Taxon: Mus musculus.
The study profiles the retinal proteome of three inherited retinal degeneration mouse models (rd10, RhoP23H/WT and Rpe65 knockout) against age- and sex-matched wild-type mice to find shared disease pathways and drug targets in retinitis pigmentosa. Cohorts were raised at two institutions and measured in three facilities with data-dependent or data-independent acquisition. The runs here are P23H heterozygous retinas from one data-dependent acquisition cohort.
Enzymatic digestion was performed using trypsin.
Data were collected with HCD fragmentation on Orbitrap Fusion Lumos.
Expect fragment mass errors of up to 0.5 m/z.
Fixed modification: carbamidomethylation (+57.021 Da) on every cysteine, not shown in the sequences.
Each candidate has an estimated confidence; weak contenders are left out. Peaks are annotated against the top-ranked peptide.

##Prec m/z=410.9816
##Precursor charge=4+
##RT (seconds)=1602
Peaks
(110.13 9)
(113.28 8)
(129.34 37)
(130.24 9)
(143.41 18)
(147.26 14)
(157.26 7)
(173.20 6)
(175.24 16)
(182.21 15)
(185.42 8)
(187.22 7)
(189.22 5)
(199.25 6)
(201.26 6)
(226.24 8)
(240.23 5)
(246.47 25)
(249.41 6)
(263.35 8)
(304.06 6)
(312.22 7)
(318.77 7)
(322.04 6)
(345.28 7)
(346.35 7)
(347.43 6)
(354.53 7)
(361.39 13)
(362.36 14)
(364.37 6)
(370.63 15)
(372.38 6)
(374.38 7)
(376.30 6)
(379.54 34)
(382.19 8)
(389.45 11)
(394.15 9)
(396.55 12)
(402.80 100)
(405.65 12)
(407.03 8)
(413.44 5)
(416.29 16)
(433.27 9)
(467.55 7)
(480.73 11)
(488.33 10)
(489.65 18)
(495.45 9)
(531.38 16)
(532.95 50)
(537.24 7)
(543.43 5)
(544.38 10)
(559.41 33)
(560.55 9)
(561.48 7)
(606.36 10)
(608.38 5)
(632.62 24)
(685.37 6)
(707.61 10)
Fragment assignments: y1-18 at 129.34; a2 at 143.41; y1 at 147.26; y8^2+ at 467.55; b5 at 480.73; y6 at 707.61
Call: GLPVLVELLQSETDK
How sure: 90%
Alternative assignments: -
Mods: none | Monoisotopic mass: 1639.9033 Da | Backbone bonds with an ion: 4 of 14 | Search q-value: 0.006 | From protein: Splicing regulator ARVCF (Arvcf, P98203) | Location: 711-725 | Protein's organism: Mus musculus | Neutral mass: 1639.897 Da | Order taken from the database: G1-L5, V6-E7, Q10-D14